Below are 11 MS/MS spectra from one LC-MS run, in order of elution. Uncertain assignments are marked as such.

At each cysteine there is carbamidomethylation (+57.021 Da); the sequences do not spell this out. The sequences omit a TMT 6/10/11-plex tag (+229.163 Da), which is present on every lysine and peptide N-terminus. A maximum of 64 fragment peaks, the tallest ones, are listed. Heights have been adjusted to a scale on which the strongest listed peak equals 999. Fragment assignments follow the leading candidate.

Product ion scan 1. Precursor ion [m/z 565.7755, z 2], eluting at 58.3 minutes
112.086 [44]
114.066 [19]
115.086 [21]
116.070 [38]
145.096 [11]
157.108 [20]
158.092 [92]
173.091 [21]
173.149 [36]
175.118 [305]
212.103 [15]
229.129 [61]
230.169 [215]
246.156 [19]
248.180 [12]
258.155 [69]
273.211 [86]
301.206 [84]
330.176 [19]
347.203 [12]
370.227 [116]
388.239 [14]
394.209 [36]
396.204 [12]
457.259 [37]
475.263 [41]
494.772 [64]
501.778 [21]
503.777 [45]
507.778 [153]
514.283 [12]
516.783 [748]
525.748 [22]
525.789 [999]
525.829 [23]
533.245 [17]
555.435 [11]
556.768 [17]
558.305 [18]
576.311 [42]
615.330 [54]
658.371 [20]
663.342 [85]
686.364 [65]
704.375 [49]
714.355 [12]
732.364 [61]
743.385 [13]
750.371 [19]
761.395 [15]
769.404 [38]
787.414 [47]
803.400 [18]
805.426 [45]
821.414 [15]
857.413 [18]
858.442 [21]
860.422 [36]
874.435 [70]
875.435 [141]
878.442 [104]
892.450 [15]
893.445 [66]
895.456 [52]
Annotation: {"p-H3PO4^2+": 516.78, "y1": 175.12, "whole tag": 230.17, "b2-H3PO4": 370.23, "y1-NH3": 158.09, "a1": 273.21, "y7": 663.34, "b1": 301.21, "b6-H3PO4": 686.36, "y2-NH3": 229.13, "y8-H3PO4": 732.36, "b5-H3PO4": 615.33, "b7-H3PO4": 787.41, "imm R-NH3": 112.09, "y6": 576.31, "y5": 475.26, "b3-H3PO4": 457.26, "b8-H3PO4": 858.44, "internal-AT": 173.09, "y1-H2O": 157.11, "y2": 246.16, "y3-NH3": 330.18, "b4-H3PO4": 558.31, "p-H2O^2+": 556.77, "y3": 347.20, "internal-AT-CO": 145.10}
Match: AS[+79.9663]STGATAR
Certainty: 0.85
Other candidates: ASS[+79.9663]TGATAR 0.15
Same sequence; the site is what is uncertain.
Mods: phosphorylation on S2 | Matched intensity: 50% | Cleavages seen: 7 of 8 | Protein's organism: Chlamydomonas reinhardtii

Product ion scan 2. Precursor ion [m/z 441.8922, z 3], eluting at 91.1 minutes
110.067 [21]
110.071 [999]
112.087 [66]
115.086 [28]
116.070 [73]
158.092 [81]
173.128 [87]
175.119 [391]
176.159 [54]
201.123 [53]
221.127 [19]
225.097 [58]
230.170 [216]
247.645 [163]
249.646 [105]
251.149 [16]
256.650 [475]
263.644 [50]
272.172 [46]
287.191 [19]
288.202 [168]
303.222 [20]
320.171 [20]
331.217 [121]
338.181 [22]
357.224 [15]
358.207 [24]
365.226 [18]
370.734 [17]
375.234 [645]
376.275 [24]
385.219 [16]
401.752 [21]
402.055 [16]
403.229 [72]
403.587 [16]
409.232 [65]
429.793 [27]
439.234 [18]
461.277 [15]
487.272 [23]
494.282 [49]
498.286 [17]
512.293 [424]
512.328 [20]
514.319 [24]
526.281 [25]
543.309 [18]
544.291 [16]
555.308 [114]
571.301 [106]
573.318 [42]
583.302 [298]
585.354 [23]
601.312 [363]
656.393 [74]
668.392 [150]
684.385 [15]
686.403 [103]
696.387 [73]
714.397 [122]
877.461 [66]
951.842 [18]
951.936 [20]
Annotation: {"imm H": 110.07, "y3": 375.23, "y4^2+": 256.65, "y4": 512.29, "y1": 175.12, "b5-H3PO4": 601.31, "whole tag": 230.17, "y2": 288.20, "y4-H2O^2+": 247.65, "b6-H3PO4": 714.40, "b1": 331.22, "internal-SI-CO": 173.13, "y1-NH3": 158.09, "imm R-NH3": 112.09, "p-H3PO4^3+": 409.23, "internal-HS": 225.10, "internal-SI": 201.12, "y4-H2O": 494.28, "y3-NH3": 358.21, "b3-H3PO4": 487.27, "internal-LHS": 338.18, "internal-LHS-H2O": 320.17, "a1": 303.22, "b4-H3PO4": 544.29, "internal-LH": 251.15, "y3-H2O": 357.22}
Match: TSS[+79.9663]GGLHSIR
Certainty: 0.50
Other candidates: TS[+79.9663]SGGLHSIR 0.45
Same sequence; the site is what is uncertain.
Protein's organism: Chlamydomonas reinhardtii

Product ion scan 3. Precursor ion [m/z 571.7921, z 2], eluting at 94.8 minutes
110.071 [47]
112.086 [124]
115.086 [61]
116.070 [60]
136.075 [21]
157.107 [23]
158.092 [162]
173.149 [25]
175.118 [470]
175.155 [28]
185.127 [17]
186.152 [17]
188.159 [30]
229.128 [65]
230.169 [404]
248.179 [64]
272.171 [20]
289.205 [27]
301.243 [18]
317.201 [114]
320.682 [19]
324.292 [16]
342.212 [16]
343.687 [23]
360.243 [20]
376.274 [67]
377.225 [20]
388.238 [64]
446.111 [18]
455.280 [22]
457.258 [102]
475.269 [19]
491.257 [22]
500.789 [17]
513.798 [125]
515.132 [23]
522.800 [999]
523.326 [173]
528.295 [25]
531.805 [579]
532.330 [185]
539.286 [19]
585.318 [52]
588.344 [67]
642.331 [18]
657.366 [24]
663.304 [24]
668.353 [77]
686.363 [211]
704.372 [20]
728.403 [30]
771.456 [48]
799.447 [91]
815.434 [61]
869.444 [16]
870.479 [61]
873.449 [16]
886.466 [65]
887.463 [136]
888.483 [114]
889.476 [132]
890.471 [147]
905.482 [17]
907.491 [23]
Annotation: {"p-H3PO4^2+": 522.80, "y1": 175.12, "whole tag": 230.17, "b6-H3PO4": 686.36, "y1-NH3": 158.09, "imm R-NH3": 112.09, "b1": 317.20, "b3-H3PO4": 457.26, "b7-H3PO4": 799.45, "y6": 588.34, "y2-NH3": 229.13, "b2": 388.24, "b8-H3PO4": 870.48, "b5-H3PO4": 585.32, "y8-H3PO4": 728.40, "a1": 289.21, "b4-H3PO4": 528.30, "y7-H3PO4": 657.37, "y1-H2O": 157.11, "a2": 360.24, "internal-LA": 185.13, "y3-NH3": 342.21}
Match: SAS[+79.9663]AGTLAR
Certainty: 0.98
Other candidates: none close
Mods: phosphorylation on S3 | Matched intensity: 54% | Cleavages seen: 4 of 8 | Protein's organism: Chlamydomonas reinhardtii

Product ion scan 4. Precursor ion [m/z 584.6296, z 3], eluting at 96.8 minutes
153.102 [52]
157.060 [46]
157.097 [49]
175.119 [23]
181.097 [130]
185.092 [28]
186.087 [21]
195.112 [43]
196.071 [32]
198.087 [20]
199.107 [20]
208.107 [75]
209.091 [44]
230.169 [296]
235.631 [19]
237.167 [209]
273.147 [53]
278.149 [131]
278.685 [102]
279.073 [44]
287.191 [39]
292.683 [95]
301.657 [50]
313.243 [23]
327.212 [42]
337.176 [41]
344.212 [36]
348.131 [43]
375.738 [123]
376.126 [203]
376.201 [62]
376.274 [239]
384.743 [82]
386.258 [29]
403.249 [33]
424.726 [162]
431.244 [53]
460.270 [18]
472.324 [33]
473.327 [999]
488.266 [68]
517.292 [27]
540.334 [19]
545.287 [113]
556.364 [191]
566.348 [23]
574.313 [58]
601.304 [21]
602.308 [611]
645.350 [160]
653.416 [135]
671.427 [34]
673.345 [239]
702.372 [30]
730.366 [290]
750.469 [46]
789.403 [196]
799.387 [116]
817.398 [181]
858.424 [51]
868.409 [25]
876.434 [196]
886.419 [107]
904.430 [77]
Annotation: {"y2": 473.33, "b6": 602.31, "whole tag": 230.17, "b8": 730.37, "y1": 376.27, "b7": 673.35, "y2^2+": 237.17, "internal-PPT[+79.9663]": 376.13, "a9": 789.40, "p^2+": 876.43, "y3-H3PO4": 556.36, "b9": 817.40, "y5^2+": 424.73, "a7": 645.35, "y4-H3PO4": 653.42, "y5-H3PO4^2+": 375.74, "b9-H2O": 799.39, "b5": 545.29, "b10-H2O": 886.42, "y3-H3PO4^2+": 278.69, "b10": 904.43, "b4": 488.27, "y4^2+": 376.20, "a6": 574.31, "b3": 431.24, "internal-SP-CO": 157.10, "y5-H3PO4": 750.47, "internal-PT[+79.9663]": 279.07, "internal-PP": 195.11, "y4-H3PO4^2+": 327.21, "b1": 287.19, "b2": 344.21, "a3": 403.25, "a8": 702.37, "internal-SP": 185.09, "a5": 517.29, "internal-GGA": 186.09, "a4": 460.27}
Match: GGSGGGAGSSPPT[+79.9663]PK
Certainty: 0.99
Other candidates: none close
Mods: phosphorylation on T13 | Matched intensity: 82% | Cleavages seen: 13 of 14

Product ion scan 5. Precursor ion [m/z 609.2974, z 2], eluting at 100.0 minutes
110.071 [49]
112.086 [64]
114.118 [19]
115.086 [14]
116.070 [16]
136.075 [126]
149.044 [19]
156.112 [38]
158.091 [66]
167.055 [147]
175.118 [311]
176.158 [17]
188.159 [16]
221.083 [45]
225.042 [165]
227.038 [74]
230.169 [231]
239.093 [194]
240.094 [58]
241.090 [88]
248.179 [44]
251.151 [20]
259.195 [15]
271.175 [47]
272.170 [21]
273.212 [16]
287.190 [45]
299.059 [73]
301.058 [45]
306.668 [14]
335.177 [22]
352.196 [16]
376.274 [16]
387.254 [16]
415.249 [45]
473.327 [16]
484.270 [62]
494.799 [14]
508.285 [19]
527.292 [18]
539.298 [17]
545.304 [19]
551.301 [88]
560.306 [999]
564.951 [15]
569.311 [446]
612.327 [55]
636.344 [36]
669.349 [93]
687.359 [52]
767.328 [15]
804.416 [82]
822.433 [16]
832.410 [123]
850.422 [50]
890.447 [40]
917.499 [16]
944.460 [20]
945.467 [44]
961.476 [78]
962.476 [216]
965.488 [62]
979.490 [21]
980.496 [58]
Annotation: {"p-H3PO4^2+": 560.31, "y1": 175.12, "whole tag": 230.17, "imm Y": 136.08, "b6-H3PO4": 832.41, "b5-H3PO4": 669.35, "y1-NH3": 158.09, "imm R-NH3": 112.09, "b3-H3PO4": 484.27, "b4-H3PO4": 612.33, "y2-NH3": 271.18, "b1": 287.19, "b2": 415.25, "y5": 636.34, "y4": 508.29, "a2": 387.25, "a1": 259.20, "b5": 767.33}
Match: GQS[+79.9663]QGYIR
Certainty: 0.99
Other candidates: none close
Mods: phosphorylation on S3 | Matched intensity: 47% | Cleavages seen: 6 of 7 | Protein's organism: Chlamydomonas reinhardtii

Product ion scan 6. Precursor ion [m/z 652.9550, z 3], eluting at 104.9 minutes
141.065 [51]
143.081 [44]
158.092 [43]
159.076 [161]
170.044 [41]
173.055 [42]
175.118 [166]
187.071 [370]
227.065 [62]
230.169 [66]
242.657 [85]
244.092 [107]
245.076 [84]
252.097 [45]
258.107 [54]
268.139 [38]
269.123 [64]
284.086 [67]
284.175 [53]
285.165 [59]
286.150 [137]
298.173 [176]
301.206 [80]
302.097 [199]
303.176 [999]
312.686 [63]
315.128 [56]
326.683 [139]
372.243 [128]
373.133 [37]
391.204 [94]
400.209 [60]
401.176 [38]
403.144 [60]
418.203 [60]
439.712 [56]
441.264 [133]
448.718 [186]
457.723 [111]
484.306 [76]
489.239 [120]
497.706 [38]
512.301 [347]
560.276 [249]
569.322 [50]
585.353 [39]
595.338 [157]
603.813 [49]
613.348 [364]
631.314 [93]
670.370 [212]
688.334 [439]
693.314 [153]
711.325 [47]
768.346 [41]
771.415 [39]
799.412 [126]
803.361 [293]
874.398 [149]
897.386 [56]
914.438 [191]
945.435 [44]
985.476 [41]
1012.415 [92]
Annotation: {"y2": 303.18, "y7": 688.33, "internal-GE": 187.07, "b5-H3PO4": 613.35, "b4-H3PO4": 512.30, "y8": 803.36, "y5": 560.28, "b6-H3PO4": 670.37, "internal-GED": 302.10, "b8-H3PO4": 914.44, "y1": 175.12, "internal-TG": 159.08, "b5-H2O": 693.31, "y9": 874.40, "y2-NH3": 286.15, "b3-H3PO4": 441.26, "b2": 372.24, "b7-H3PO4": 799.41, "y4": 489.24, "internal-DQ": 244.09, "y6": 631.31, "b8": 1012.42, "internal-ED": 245.08, "b1": 301.21, "internal-GED-H2O": 284.09, "whole tag": 230.17, "internal-ED-H2O": 227.07, "internal-TGED": 403.14, "y3": 418.20, "y2-H2O": 285.17, "internal-ADQ": 315.13, "b7": 897.39, "internal-DAA": 258.11, "internal-TG-H2O": 141.07, "b5": 711.33, "internal-AA": 143.08, "y10": 945.44, "y1-NH3": 158.09, "internal-DG": 173.06, "b9-H3PO4": 985.48, "b6": 768.35, "y3-NH3": 401.18, "internal-GEDA": 373.13}
Match: AAS[+79.9663]ATGEDAADGAAADQR
Certainty: 0.99
Other candidates: none close
Mods: phosphorylation on S3 | Matched intensity: 79% | Cleavages seen: 15 of 17 | Protein's organism: Chlamydomonas reinhardtii

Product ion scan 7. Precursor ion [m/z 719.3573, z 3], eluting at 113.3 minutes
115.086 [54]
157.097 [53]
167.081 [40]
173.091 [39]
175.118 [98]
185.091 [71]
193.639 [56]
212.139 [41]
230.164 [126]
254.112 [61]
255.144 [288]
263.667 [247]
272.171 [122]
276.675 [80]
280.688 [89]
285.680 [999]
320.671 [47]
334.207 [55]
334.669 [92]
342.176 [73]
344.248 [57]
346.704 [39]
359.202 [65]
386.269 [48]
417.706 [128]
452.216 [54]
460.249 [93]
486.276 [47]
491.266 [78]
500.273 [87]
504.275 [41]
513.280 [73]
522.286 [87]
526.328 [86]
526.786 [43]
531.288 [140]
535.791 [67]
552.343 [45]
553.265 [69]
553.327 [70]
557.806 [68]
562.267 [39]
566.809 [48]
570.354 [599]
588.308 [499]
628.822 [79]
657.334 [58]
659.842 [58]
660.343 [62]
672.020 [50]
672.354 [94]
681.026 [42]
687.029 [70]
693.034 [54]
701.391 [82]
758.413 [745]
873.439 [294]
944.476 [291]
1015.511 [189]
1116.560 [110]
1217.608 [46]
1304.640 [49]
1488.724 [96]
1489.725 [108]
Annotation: {"b3-H3PO4^2+": 285.68, "y8": 758.41, "b3-H3PO4": 570.35, "y6": 588.31, "y9": 873.44, "y10": 944.48, "y2-NH3": 255.14, "y11": 1015.51, "y5": 531.29, "b5-H2O^2+": 417.71, "y2": 272.17, "y12": 1116.56, "y16 isotope": 1489.73, "y1": 175.12, "y16": 1488.72, "y4": 460.25, "b3^2+": 334.67, "b8-H3PO4^2+": 522.29, "y7": 701.39, "y3-NH3": 342.18, "y5-H2O": 513.28, "internal-PS": 185.09, "b9-H3PO4^2+": 557.81, "y3": 359.20, "b1^2+": 193.64, "b4-H3PO4^2+": 334.21, "internal-PS-CO": 157.10, "y14": 1304.64, "b1": 386.27, "y13": 1217.61, "internal-PS-H2O": 167.08, "internal-TA": 173.09, "b8-H2O^2+": 562.27}
Match: RTT[+79.9663]PSSTTAADGLGATSPR
Certainty: 0.90
Other candidates: RT[+79.9663]TPSSTTAADGLGATSPR 0.10
Same sequence; the site is what is uncertain.
Mods: phosphorylation on T3 | Matched intensity: 73% | Cleavages seen: 16 of 18 | Protein's organism: Chlamydomonas reinhardtii

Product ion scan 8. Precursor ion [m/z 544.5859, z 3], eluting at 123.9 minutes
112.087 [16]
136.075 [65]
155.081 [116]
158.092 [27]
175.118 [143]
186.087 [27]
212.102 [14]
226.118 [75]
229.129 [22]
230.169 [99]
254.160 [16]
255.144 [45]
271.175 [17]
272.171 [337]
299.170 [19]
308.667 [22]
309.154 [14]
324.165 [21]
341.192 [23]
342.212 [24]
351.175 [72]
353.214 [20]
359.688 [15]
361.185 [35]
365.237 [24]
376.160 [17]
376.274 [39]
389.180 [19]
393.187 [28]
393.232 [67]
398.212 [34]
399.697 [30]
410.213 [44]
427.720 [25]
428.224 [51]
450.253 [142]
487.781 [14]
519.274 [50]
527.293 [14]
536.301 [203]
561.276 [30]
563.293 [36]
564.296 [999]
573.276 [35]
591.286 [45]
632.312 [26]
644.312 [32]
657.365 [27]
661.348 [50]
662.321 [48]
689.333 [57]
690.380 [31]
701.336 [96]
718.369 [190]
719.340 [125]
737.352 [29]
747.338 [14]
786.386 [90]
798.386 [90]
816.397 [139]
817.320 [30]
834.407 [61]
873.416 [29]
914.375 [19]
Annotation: {"b3": 564.30, "y2": 272.17, "a3": 536.30, "b5": 718.37, "y1": 175.12, "b2": 450.25, "y8-H3PO4": 816.40, "y7-H3PO4": 719.34, "internal-PG": 155.08, "whole tag": 230.17, "internal-PGA": 226.12, "b1": 393.23, "imm Y": 136.08, "y4-H3PO4": 428.22, "b4": 661.35, "y6-H3PO4": 662.32, "y5-H3PO4": 591.29, "y2-NH3": 255.14, "y7": 817.32, "y9-H3PO4": 873.42, "y1-NH3": 158.09, "a1": 365.24, "y3-H3PO4": 341.19, "y8": 914.38, "internal-PGAY": 389.18, "y2-H2O": 254.16, "imm R-NH3": 112.09, "internal-PGPG": 309.15, "internal-NP": 212.10}
Match: YGNPGPGAYSS[+79.9663]PR
Certainty: 0.95
Other candidates: none close
Mods: phosphorylation on S11 | Matched intensity: 72% | Cleavages seen: 8 of 12 | Protein's organism: Chlamydomonas reinhardtii

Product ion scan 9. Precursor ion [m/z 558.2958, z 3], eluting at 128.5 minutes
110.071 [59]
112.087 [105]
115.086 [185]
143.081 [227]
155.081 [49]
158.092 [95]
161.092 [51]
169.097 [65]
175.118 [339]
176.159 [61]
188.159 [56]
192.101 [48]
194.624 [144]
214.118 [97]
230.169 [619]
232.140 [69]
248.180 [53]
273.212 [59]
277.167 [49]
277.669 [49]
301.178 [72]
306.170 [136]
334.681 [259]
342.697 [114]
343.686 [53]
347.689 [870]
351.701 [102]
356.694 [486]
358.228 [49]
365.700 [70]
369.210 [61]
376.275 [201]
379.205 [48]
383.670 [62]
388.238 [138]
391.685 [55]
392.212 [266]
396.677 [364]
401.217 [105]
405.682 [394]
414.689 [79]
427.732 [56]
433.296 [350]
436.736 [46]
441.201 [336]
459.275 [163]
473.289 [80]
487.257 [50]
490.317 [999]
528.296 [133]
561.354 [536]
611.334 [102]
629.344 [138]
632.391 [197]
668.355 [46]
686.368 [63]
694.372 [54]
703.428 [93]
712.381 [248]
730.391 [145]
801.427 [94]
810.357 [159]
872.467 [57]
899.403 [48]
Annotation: {"y3": 490.32, "whole tag": 230.17, "y4": 561.35, "y2": 433.30, "y1": 376.28, "y5": 632.39, "b3": 459.28, "b6-H2O": 810.36, "b6-H3PO4": 730.39, "b5-H3PO4": 629.34, "b2": 388.24, "b4-H3PO4": 528.30, "internal-AAA": 214.12, "b7-H3PO4": 801.43, "y6": 703.43, "y3-NH3": 473.29, "b8-H3PO4": 872.47, "b7": 899.40}
Match: SAAS[+79.9663]TTAAAAAGGK
Certainty: 0.90
Other candidates: SAAST[+79.9663]TAAAAAGGK 0.05
Same sequence; the site is what is uncertain.
Mods: phosphorylation on S4 | Matched intensity: 40% | Cleavages seen: 9 of 13 | Protein's organism: Chlamydomonas reinhardtii

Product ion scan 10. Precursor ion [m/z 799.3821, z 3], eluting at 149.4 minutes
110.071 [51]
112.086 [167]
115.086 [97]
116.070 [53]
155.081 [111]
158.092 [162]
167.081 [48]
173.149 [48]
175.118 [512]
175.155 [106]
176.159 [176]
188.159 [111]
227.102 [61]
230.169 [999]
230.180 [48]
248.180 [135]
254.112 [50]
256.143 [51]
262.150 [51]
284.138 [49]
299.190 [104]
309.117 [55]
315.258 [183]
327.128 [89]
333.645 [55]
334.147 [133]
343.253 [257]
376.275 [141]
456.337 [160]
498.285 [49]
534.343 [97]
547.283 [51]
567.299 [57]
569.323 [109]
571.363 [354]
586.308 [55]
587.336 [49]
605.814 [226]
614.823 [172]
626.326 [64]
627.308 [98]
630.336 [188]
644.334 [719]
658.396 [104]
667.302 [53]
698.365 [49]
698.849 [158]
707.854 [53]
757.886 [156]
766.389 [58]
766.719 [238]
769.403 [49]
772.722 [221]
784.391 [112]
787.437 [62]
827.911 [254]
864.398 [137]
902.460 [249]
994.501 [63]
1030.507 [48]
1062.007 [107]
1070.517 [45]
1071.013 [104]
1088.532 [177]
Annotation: {"whole tag": 230.17, "y6": 644.33, "y1": 175.12, "b3": 571.36, "b1": 343.25, "b14-H3PO4^2+": 827.91, "b6": 902.46, "p-H3PO4^3+": 766.72, "y12-H3PO4^2+": 605.81, "a1": 315.26, "b8": 1088.53, "imm R-NH3": 112.09, "y1-NH3": 158.09, "b2": 456.34, "y14-H3PO4^2+": 698.85, "b12^2+": 757.89, "y17-H3PO4^2+": 864.40, "y8-H3PO4": 784.39, "b4": 658.40, "y6-NH3": 627.31, "y6-H2O": 626.33, "b5": 787.44, "y5": 547.28, "y2": 262.15, "b8-H2O": 1070.52}
Match: LLDSEDADQAARAS[+79.9663]PPSTSR
Certainty: 0.99
Other candidates: none close
Mods: phosphorylation on S14 | Matched intensity: 63% | Cleavages seen: 12 of 19 | Protein's organism: Chlamydomonas reinhardtii

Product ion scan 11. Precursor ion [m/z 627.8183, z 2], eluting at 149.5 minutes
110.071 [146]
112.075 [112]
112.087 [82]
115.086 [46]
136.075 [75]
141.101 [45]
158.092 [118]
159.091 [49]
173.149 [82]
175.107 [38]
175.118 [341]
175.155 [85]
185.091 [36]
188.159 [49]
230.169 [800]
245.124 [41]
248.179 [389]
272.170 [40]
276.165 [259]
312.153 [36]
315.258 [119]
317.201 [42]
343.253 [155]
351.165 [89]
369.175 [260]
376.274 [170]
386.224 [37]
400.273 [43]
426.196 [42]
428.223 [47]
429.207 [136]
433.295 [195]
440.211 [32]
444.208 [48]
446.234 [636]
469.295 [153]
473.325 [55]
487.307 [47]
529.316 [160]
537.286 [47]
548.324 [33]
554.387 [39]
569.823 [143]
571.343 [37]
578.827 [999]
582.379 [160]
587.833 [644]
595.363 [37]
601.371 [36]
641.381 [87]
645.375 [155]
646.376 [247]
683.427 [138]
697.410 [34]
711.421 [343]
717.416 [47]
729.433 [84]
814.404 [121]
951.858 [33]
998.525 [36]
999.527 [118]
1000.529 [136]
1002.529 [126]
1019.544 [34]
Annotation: {"p-H3PO4^2+": 578.83, "whole tag": 230.17, "y4": 446.23, "b5-H3PO4": 711.42, "y1": 175.12, "b4-H3PO4": 582.38, "b1": 343.25, "b3-H3PO4": 469.30, "y4-NH3": 429.21, "y8-H3PO4": 814.40, "a1": 315.26, "y1-NH3": 158.09, "imm R-NH3": 112.09, "y4-H2O": 428.22, "b2": 400.27, "y2-NH3": 245.12}
Match: LGS[+79.9663]LEPSSR
Certainty: 0.99
Other candidates: none close
Mods: phosphorylation on S3 | Matched intensity: 46% | Cleavages seen: 4 of 8 | Protein's organism: Chlamydomonas reinhardtii

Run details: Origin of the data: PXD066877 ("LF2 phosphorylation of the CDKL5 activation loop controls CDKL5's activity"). The sample material stems from Chlamydomonas reinhardtii. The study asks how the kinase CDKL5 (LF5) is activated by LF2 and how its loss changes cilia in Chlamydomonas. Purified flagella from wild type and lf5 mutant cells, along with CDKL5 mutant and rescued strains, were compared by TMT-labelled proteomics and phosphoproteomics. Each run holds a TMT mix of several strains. Sample conditions: method: TMT 6-plex, Q Exactive Plus. The enzyme used for digestion was trypsin. The fragmentation method was HCD.